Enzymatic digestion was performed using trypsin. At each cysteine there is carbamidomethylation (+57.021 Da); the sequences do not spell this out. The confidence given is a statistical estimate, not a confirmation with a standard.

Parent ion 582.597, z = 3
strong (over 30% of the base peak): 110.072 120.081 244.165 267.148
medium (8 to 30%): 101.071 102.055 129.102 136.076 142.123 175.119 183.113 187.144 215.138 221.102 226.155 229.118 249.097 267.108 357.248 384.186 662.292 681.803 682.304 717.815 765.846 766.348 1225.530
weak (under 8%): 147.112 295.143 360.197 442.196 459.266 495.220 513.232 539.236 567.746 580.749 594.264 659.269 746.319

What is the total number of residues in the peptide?
14 amino acid residues.

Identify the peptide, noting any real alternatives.
FFQHAN[+0.9840]HNHVEHEV
Estimated confidence: 90%

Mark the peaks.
[(384.186, "y3"), (513.232, "y4"), (662.292, "y11^2"), (295.143, "b2"), (746.319, "b6"), (442.196, "b7^2"), (567.746, "b9^2"), (681.803, "b11^2"), (229.118, "y2-H2O"), (495.220, "y4-H2O"), (717.815, "y12-NH3^2"), (267.148, "a2"), (249.097, "internal-EH-H2O"), (267.108, "internal-EH"), (101.071, "imm. Q"), (102.055, "imm. E"), (110.072, "imm. H"), (120.081, "imm. F"), (682.304, "b11^2+i")]

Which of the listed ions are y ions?
y3, y4 and y11.

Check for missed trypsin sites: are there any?
The peptide contains none.

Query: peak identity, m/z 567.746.
The peak at m/z 567.746 is b9^2: the first 9 residues (FFQHANHNH), charge 2+.